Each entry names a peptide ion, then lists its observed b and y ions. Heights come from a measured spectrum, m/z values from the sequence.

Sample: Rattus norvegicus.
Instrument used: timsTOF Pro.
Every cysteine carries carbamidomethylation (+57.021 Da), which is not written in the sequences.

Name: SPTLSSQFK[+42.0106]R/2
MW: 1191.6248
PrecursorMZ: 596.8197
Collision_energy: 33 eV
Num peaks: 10
286.140 51 b3
345.224 26 y2
486.256 49 b5
492.293 34 y3
620.352 100 y4
707.383 25 y5
794.416 73 y6
907.500 39 y7
1008.547 33 y8
1018.520 44 b9

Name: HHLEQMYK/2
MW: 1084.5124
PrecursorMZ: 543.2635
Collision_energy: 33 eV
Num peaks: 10
310.176 93 y2
388.209 39 b3
441.217 77 y3
517.252 70 b4
569.275 47 y4
645.310 63 b5
698.318 36 y5
776.351 38 b6
811.402 100 y6
948.461 48 y7

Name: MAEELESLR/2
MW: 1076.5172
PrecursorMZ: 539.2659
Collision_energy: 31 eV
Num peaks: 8
288.203 100 y2
332.127 57 b3
461.170 43 b4
504.278 36 y4
617.362 51 y5
746.404 26 y6
875.447 38 y7
946.484 40 y8

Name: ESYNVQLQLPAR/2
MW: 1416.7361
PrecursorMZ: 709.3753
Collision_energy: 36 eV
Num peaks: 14
343.209 90 y3
380.145 11 b3
456.293 37 y4
494.188 68 b4
584.352 100 y5
593.257 60 b5
697.436 95 y6
825.494 88 y7
834.399 41 b7
924.562 61 y8
962.458 48 b8
1038.605 38 y9
1075.542 16 b9
1201.669 37 y10

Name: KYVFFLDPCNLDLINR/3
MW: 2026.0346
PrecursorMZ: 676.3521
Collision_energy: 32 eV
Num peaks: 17
391.234 48 b3
402.246 45 y3
515.330 100 y4
538.302 41 b4
557.787 73 y9^2
585.786 30 b9^2
615.301 48 y10^2
630.357 88 y5
685.371 56 b5
699.350 40 b11^2
743.441 46 y6
798.455 65 b6
857.484 34 y7
868.445 49 y14^2
913.482 56 b7
1114.567 21 y9
1170.565 72 b9

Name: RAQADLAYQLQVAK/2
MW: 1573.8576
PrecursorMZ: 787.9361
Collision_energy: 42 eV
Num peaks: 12
445.277 13 y4
542.268 100 b5
558.361 73 y5
655.352 34 b6
686.420 76 y6
726.389 93 b7
889.453 69 b8
920.520 75 y8
1017.511 76 b9
1130.595 72 b10
1258.654 33 b11
1357.722 13 b12

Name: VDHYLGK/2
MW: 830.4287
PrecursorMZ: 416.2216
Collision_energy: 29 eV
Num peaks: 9
204.134 61 y2
317.218 35 y3
352.162 8 b3
480.282 35 y4
515.225 33 b4
617.341 48 y5
628.309 34 b5
685.330 59 b6
732.367 100 y6

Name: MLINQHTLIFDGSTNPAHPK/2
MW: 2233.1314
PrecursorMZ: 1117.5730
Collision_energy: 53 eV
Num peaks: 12
549.314 70 y5
663.357 51 y6
737.376 33 b6
764.405 27 y7
838.424 86 b7
908.458 37 y9
951.508 81 b8
1023.485 61 y10
1170.554 94 y11
1211.661 17 b10
1283.638 100 y12
1326.688 59 b11

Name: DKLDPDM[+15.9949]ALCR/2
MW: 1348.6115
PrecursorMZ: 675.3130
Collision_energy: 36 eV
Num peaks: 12
244.129 15 b2
335.150 17 y2
357.213 40 b3
448.234 19 y3
472.240 40 b4
666.306 31 y5
684.320 22 b6
781.333 20 y6
878.386 100 y7
993.413 32 y8
1015.477 3 b9
1106.497 8 y9

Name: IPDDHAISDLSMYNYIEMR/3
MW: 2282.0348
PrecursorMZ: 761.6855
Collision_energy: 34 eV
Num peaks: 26
306.159 31 y2
425.209 84 b8^2
435.202 40 y3
482.722 57 b9^2
548.286 34 y4
578.257 39 b5
582.780 30 b11^2
603.768 47 y9^2
648.300 53 b12^2
649.294 20 b6
711.349 45 y5
761.339 45 y12^2
762.378 100 b7
786.854 41 b14^2
825.392 11 y6
868.385 63 b15^2
924.927 45 b16^2
964.437 37 b9
988.456 45 y7
989.449 32 b17^2
1077.521 27 b10
1085.483 24 y18^2
1119.496 26 y8
1164.553 38 b11
1206.528 26 y9
1295.594 18 b12

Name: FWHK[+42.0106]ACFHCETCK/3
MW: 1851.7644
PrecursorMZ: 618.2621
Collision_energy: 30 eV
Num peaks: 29
334.155 30 b2
349.136 37 y5^2
408.191 31 y3
417.665 4 y6^2
436.697 38 b6^2
471.214 39 b3
491.199 51 y7^2
537.234 47 y4
571.215 32 y8^2
578.761 32 b8^2
606.733 21 y9^2
641.319 37 b4
658.776 17 b9^2
691.786 41 y10^2
697.264 86 y5
712.357 36 b5
723.298 30 b10^2
760.316 100 y11^2
773.821 31 b11^2
834.323 20 y6
853.355 29 y12^2
853.837 38 b12^2
872.387 32 b6
981.392 15 y7
1019.456 17 b7
1141.422 28 y8
1156.515 18 b8
1212.459 19 y9
1382.565 5 y10

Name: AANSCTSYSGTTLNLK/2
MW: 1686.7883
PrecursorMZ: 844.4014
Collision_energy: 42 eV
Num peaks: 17
257.124 76 b3
344.156 51 b4
374.240 93 y3
487.324 29 y4
504.187 51 b5
588.372 99 y5
605.235 48 b6
689.419 72 y6
692.267 100 b7
746.441 69 y7
833.473 90 y8
996.536 69 y9
1083.568 55 y10
1100.431 31 b11
1184.616 12 y11
1314.563 24 b13
1344.646 47 y12

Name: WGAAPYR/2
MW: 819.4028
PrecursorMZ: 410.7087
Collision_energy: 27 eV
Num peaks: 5
338.182 12 y2
435.235 38 y3
506.272 10 y4
577.309 71 y5
634.331 100 y6

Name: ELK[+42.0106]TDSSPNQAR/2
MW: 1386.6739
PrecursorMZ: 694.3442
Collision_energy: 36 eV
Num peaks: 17
243.134 19 b2
246.156 25 y2
374.215 30 y3
413.239 89 b3
488.258 61 y4
514.287 18 b4
585.310 89 y5
629.314 24 b5
672.342 55 y6
716.346 3 b6
759.374 58 y7
803.378 6 b7
874.401 49 y8
975.449 100 y9
1014.474 27 b9
1145.555 42 y10
1258.639 11 y11